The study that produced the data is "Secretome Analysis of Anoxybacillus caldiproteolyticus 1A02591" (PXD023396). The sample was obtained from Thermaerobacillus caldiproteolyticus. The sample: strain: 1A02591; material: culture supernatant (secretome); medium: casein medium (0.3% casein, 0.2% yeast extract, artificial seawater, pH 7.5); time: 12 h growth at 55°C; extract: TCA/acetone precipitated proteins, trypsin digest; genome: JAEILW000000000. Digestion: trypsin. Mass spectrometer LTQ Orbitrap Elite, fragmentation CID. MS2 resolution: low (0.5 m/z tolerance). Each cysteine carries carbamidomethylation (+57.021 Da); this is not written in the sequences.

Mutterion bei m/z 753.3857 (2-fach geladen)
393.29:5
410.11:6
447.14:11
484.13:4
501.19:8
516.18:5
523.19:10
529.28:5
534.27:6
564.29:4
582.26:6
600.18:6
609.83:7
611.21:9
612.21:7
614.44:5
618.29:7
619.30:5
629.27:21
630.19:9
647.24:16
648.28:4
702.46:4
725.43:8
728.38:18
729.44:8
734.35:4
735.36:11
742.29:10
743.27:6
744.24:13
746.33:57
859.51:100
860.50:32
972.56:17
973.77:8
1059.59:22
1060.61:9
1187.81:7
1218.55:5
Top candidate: SCAQSIIPTTTGAAK, high, 99%
Elemental formula: C62H108N18O23S; Explained intensity: 67%; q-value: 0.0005; From protein: Glyceraldehyde-3-phosphate dehydrogenase (HNR31_000527, A0A7W0BXN5); Position in protein: 200-214; Order not shown by the fragments: S1-A3, Q4-S5, P8-K15
Ions assigned: 447.14 b(4) or y(5); 516.18 b(5)-H2O; 534.27 b(5); 629.27 b(6)-H2O; 647.24 b(6); 648.28 b(6) isotope; 728.38 y(8)-H2O; 742.29 b(7)-H2O; 744.24 prec-H2O^2+; 746.33 y(8); 859.51 y(9); 860.50 y(9) isotope; 972.56 y(10); 1059.59 y(11) or b(10); 1187.81 y(12)